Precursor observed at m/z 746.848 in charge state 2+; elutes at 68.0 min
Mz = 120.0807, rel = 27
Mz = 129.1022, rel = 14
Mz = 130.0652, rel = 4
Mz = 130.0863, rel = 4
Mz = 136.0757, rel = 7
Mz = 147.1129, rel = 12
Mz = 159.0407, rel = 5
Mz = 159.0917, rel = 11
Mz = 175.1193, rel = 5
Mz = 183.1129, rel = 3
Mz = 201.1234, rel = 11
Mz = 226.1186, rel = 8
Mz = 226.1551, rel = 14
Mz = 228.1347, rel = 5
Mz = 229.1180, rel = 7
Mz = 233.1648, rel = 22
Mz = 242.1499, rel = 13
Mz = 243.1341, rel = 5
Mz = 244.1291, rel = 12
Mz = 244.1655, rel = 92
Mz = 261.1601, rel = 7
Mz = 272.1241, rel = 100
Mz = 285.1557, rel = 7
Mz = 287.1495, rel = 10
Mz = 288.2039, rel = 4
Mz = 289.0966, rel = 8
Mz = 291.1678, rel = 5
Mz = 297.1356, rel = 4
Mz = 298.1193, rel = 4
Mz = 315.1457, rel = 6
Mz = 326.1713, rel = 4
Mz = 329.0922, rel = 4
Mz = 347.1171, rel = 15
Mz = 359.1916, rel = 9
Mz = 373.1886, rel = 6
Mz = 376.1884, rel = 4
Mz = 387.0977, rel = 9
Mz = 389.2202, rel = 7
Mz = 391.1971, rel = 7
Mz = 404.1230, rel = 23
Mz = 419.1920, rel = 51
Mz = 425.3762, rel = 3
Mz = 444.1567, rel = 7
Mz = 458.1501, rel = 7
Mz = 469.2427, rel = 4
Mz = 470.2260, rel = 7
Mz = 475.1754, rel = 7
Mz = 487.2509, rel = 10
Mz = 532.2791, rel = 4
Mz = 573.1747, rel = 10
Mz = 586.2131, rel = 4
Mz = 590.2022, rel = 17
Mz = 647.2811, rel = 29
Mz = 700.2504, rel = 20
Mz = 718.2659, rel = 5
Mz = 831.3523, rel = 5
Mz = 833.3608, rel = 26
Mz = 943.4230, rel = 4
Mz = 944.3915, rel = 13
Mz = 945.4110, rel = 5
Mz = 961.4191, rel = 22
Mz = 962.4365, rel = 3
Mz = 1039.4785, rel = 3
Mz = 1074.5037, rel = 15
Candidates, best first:
#1 (carb)-DLFIQWC(cam)QDPK, probability 0.99
PTMs: carbamylation on the N-terminus and carbamidomethylation on C7
Elemental formula: C67H97N17O20S
Calculated monoisotopic mass: 1491.6817 Da
Share of listed intensity explained: 77%
Protein match: Cleavage and polyadenylation specificity factor subunit 2 (CPSF2, Q9P2I0)
Protein positions: 340-350
Protein's organism: Homo sapiens
Neutral mass: 1491.681 Da
Residues the ladder does not order: none
Annotation: 272.1241 is b2, 244.1655 is y2, 419.1920 is b3, 647.2811 is y5, 120.0807 is imm(F), 833.3608 is y6, 404.1230 is int(C(cam)QD), 233.1648 is int(LF-CO), 961.4191 is y7, 590.2022 is int(WC(cam)QD), 347.1171 is int(WC(cam)), 1074.5037 is y8, 226.1551 is y2-H2O, 129.1022 is y1-H2O, 242.1499 is int(IQ), 944.3915 is y7-NH3, 147.1129 is y1, 244.1291 is a2, 159.0917 is imm(W), 487.2509 is y4, 287.1495 is int(QW-CO), 359.1916 is y3, 289.0966 is int(C(cam)Q), 391.1971 is a3, 475.1754 is int(QWC(cam)), 261.1601 is int(LF), 470.2260 is y4-NH3, 389.2202 is int(FIQ), 315.1457 is int(QW), 159.0407 is b1, 130.0863 is y1-NH3, 532.2791 is b4, 469.2427 is y4-H2O

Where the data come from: Species: Homo sapiens. Experimental condition: clinical group: histologically normal; time: adult; material: monocytes; extract: basic reversed-phase peptide fractionation; method: basic reversed-phase fractionation, LTQ Orbitrap Elite; fraction: 24. Proteins were proteolysed with trypsin. The spectra were recorded with HCD fragmentation.